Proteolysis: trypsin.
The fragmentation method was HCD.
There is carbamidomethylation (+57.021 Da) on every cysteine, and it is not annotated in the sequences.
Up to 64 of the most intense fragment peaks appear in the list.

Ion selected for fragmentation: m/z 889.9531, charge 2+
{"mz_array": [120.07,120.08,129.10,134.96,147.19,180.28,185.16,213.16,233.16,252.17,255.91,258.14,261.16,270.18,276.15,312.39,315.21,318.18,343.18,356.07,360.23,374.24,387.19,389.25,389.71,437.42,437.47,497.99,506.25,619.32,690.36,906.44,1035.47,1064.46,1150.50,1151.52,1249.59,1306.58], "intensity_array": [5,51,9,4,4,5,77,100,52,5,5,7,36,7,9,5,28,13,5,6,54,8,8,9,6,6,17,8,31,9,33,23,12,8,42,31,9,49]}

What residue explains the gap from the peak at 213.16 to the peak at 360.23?
A residue mass of 147.07, that of phenylalanine (F), matches the observed gap of 147.07.

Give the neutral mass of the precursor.
Using (m/z − 1.00728) × 2, the mass is 1777.892 Da.

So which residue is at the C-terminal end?
That is lysine (K).

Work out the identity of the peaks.
y_2 at 276.15 | y_4 at 506.25 | y_5 at 619.32 | y_6 at 690.36 | y_8 at 906.44 | y_9 at 1035.47 | y_10 at 1150.50 | y_11 at 1249.59 | y_12 at 1306.58 | b_2 at 213.16 | b_3 at 360.23 | y_1-H2O at 129.10 | y_2-H2O at 258.14 | y_3-H2O at 387.19 | a_2 at 185.16 | int IF-CO at 233.16 | int IF at 261.16 | int LGV at 270.18 | int FLG at 318.18 | int IFL at 374.24 | imm F at 120.08

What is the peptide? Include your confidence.
VIFLGVDESEALTEEK (confidence 0.99)

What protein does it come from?
Uncharacterized protein C12orf50 (C12orf50, Q8NA57), residues 207 to 222.